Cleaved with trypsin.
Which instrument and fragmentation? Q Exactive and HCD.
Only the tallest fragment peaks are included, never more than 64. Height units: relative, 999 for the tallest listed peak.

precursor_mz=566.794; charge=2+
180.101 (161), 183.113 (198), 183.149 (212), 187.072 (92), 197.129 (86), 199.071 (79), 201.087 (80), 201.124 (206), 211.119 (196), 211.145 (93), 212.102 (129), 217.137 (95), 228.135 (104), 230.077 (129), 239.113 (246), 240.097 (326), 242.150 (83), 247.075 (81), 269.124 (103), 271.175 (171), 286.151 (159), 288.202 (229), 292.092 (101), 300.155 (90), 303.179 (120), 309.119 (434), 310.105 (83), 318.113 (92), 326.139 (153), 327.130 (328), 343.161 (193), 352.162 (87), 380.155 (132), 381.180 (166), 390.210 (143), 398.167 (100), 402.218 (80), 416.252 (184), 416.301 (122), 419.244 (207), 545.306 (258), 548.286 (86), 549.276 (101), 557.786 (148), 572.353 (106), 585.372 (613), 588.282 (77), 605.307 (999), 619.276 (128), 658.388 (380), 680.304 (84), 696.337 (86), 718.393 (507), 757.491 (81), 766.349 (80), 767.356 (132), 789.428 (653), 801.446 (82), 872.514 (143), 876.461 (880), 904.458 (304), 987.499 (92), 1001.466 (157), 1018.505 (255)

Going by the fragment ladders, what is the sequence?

Precursor at m/z 566.794 and 2+, hence neutral mass 1131.573 Da.

Reading the y ions from the C-terminus, with water plus a proton (19.018) as the start:
y2 288.202: +269.184 = maybe L/I + R; order not shown
y3 419.244: +131.042 = M
y4 548.286: +129.042 = E
y5 605.307: +57.021 = G
y6 718.393: +113.086 = L/I
y7 789.428: +71.035 = A
y8 876.461: +87.033 = S
From the final y ion to the full peptide (MH+): 256.12 = a mass that would fit Q + Q

Reading, N- to C-terminus: [gap 256.12]SALGEM[gap 269.184] (unresolved stretches are given as masses). Read L as L or I.

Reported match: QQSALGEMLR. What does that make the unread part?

- QQ: calculated 256.117, observed 256.12
- LR: calculated 269.185, observed 269.184
The whole peptide comes to 1131.571 Da, against 1131.573 measured.

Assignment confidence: 0.99
Marked peaks: GE internal 187.07, b2-H2O+ 239.11, b2-NH3+ 240.10, ALG internal 242.15, y2-NH3+ 271.18, y2+ 288.20, LGE internal 300.16, GEM internal 318.11, b3-NH3+ 327.13, b4-NH3+ 398.17, y3-NH3+ 402.22, y3+ 419.24, y4+ 548.29, precursor-H2O++ 557.79, y5-NH3+ 588.28, y5+ 605.31, b7-H2O+ 696.34, y6+ 718.39, y7+ 789.43, y8+ 876.46, y9-NH3+ 987.50